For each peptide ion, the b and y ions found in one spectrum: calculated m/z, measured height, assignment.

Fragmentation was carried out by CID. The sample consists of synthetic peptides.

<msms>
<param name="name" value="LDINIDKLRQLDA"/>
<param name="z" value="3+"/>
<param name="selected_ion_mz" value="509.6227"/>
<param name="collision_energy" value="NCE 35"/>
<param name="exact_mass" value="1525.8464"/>
<mz>205.082 229.118 422.256 446.225 456.245 479.769 536.311 541.322 593.333 605.351 649.875 661.893 684.356 707.388 719.407 843.505</mz>
<RelativeIntensity>2 5 2 1 2 30 4 1 19 8 36 17 2 100 25 2</RelativeIntensity>
<ion>"y2" "b2" "y7(2+)" "y4" "b4" "y8(2+)" "y9(2+)" "b9(2+)" "y10(2+)" "b10(2+)" "y11(2+)" "b11(2+)" "b6" "y12(2+)" "b12(2+)" "y7"</ion>
</msms>

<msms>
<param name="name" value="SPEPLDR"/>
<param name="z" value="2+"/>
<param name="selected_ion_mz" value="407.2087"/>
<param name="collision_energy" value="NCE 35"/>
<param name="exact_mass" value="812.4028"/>
<mz>175.119 185.092 290.146 314.135 315.166 363.693 403.230 500.283 524.271 629.325 639.298</mz>
<RelativeIntensity>11 24 20 69 17 49 3 100 1 31 4</RelativeIntensity>
<ion>"y1" "b2" "y2" "b3" "y5(2+)" "y6(2+)" "y3" "y4" "b5" "y5" "b6"</ion>
</msms>

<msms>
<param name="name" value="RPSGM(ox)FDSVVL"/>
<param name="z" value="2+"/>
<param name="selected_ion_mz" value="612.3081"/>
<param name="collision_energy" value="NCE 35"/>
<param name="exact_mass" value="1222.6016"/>
<mz>231.170 497.227 532.298 546.761 894.377 993.446 1092.514</mz>
<RelativeIntensity>6 25 4 100 1 23 2</RelativeIntensity>
<ion>"y2" "b9(2+)" "y5" "b10(2+)" "b8" "b9" "b10"</ion>
</msms>

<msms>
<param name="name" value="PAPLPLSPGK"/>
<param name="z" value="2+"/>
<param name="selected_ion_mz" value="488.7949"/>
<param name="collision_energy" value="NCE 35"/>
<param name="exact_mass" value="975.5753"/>
<mz>169.097 204.134 266.150 299.682 301.187 356.224 379.234 388.219 404.750 440.269 476.287 589.371 598.356 676.403 711.440 808.493 879.530</mz>
<RelativeIntensity>15 3 2 4 5 2 9 4 100 9 5 2 51 6 3 96 3</RelativeIntensity>
<ion>"b2" "y2" "b3" "y6(2+)" "y3" "y7(2+)" "b4" "y4" "y8(2+)" "y9(2+)" "b5" "b6" "y6" "b7" "y7" "y8" "y9"</ion>
</msms>

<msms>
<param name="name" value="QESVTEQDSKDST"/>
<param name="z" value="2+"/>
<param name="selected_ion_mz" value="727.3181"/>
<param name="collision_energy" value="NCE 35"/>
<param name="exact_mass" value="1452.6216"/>
<mz>258.108 322.124 326.643 345.140 444.209 450.219 537.251 545.257 555.251 566.759 598.768 624.273 652.278 663.289 667.789 674.299 780.337 802.358 909.380 917.385 1004.417 1010.427 1109.496 1132.512 1196.528 1247.539</mz>
<RelativeIntensity>12 5 5 5 5 10 32 5 5 2 8 38 32 8 100 10 32 5 32 12 8 75 10 15 35 8</RelativeIntensity>
<ion>"b2" "y3" "y6(2+)" "b3" "b4" "y4" "y5" "b5" "y10(2+)" "b10(2+)" "y11(2+)" "b11(2+)" "y6" "y12(2+)" "b12(2+)" "b6" "y7" "b7" "y8" "b8" "b9" "y9" "y10" "b10" "y11" "b11"</ion>
</msms>

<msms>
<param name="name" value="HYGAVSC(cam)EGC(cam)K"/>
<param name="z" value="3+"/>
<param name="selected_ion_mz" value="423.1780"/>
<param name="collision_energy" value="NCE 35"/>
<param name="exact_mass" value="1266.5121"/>
<mz>147.113 264.632 307.143 308.148 327.123 364.165 370.639 388.163 429.188 452.685 481.195 493.208 528.257 561.211 615.289 653.238 740.270 775.319</mz>
<RelativeIntensity>7 9 7 40 40 38 100 7 31 18 9 44 78 20 18 29 22 4</RelativeIntensity>
<ion>"y1" "b5(2+)" "y2" "b6(2+)" "y5(2+)" "y3" "y6(2+)" "b7(2+)" "b4" "b8(2+)" "b9(2+)" "y4" "b5" "b10(2+)" "b6" "y5" "y6" "b7"</ion>
</msms>

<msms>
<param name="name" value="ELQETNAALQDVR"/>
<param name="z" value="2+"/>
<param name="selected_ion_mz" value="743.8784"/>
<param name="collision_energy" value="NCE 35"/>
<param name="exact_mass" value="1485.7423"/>
<mz>274.187 371.193 389.214 500.235 517.273 601.283 622.815 630.357 679.357 701.394 715.326 772.431 786.363 857.400 886.474 970.484 987.522 1098.543 1116.564 1213.570 1244.623 1312.638</mz>
<RelativeIntensity>38 8 45 12 96 12 58 94 7 100 10 52 24 23 69 35 57 27 42 14 5 16</RelativeIntensity>
<ion>"y2" "b3" "y3" "b4" "y4" "b5" "y11(2+)" "y5" "y12(2+)" "y6" "b6" "y7" "b7" "b8" "y8" "b9" "y9" "b10" "y10" "b11" "y11" "b12"</ion>
</msms>

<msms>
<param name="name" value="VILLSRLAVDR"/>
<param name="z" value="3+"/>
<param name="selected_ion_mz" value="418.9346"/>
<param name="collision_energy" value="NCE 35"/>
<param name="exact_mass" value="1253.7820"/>
<mz>213.160 326.244 341.734 389.214 408.738 433.795 465.280 521.822 578.364</mz>
<RelativeIntensity>8 2 1 1 2 1 7 100 4</RelativeIntensity>
<ion>"b2" "b3" "b6(2+)" "y3" "y7(2+)" "b8(2+)" "y8(2+)" "y9(2+)" "y10(2+)"</ion>
</msms>

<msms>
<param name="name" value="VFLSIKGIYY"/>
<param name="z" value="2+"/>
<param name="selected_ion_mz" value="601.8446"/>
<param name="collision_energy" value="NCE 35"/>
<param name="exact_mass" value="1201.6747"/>
<mz>182.081 247.144 345.145 360.228 429.776 447.260 478.776 511.308 515.250 552.310 560.344 643.345 688.439 745.461 756.429 843.461 858.545 956.545 1021.608 1103.614</mz>
<RelativeIntensity>25 41 72 14 10 10 8 26 11 4 16 22 12 2 20 56 89 95 100 2</RelativeIntensity>
<ion>"y1" "b2" "y2" "b3" "b8(2+)" "b4" "y8(2+)" "b9(2+)" "y4" "y9(2+)" "b5" "y5" "b6" "b7" "y6" "y7" "b8" "y8" "b9" "y9"</ion>
</msms>

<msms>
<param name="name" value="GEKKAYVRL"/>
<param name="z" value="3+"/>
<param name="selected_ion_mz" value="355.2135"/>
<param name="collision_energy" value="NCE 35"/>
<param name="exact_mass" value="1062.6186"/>
<mz>187.071 222.134 257.653 275.671 288.203 311.190 315.166 339.184 375.237 387.271 388.719 439.285 443.261 466.769 503.806 514.298 550.335 621.372 749.467</mz>
<RelativeIntensity>16 4 18 12 16 12 6 12 18 67 14 100 12 8 4 6 37 20 8</RelativeIntensity>
<ion>"b2" "b4(2+)" "b5(2+)" "y4(2+)" "y2" "y5(2+)" "b3" "b6(2+)" "y6(2+)" "y3" "b7(2+)" "y7(2+)" "b4" "b8(2+)" "y8(2+)" "b5" "y4" "y5" "y6"</ion>
</msms>

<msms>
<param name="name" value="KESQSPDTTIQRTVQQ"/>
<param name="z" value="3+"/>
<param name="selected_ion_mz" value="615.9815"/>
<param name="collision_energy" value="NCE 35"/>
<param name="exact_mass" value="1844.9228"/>
<mz>258.145 275.135 374.203 380.209 386.677 436.751 437.201 473.235 475.251 487.275 487.725 537.799 544.267 560.267 595.312 608.296 631.352 643.839 657.320 686.347 687.355 736.871 751.384 759.411 772.347 786.405 794.900 850.434 859.421 872.495 873.395 974.443 1087.527</mz>
<RelativeIntensity>6 4 2 1 1 1 2 2 2 3 4 2 19 4 12 16 4 2 3 12 5 18 1 14 4 58 6 100 13 2 2 4 2</RelativeIntensity>
<ion>"b2" "y2" "y3" "y6(2+)" "b7(2+)" "y7(2+)" "b8(2+)" "b4" "y4" "y8(2+)" "b9(2+)" "y9(2+)" "b10(2+)" "b5" "y10(2+)" "b11(2+)" "y5" "y11(2+)" "b6" "b12(2+)" "y12(2+)" "b13(2+)" "y13(2+)" "y6" "b7" "b14(2+)" "y14(2+)" "b15(2+)" "y15(2+)" "y7" "b8" "b9" "b10"</ion>
</msms>

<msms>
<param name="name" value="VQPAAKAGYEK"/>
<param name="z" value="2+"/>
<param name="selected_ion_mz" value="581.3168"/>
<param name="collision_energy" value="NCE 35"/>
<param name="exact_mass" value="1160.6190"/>
<mz>228.134 276.155 467.753 496.240 531.783 567.277 695.372 766.409 837.446 886.478 934.499 1015.521</mz>
<RelativeIntensity>15 2 100 2 1 3 2 3 1 2 81 1</RelativeIntensity>
<ion>"b2" "y2" "y9(2+)" "y4" "y10(2+)" "y5" "y6" "y7" "y8" "b9" "y9" "b10"</ion>
</msms>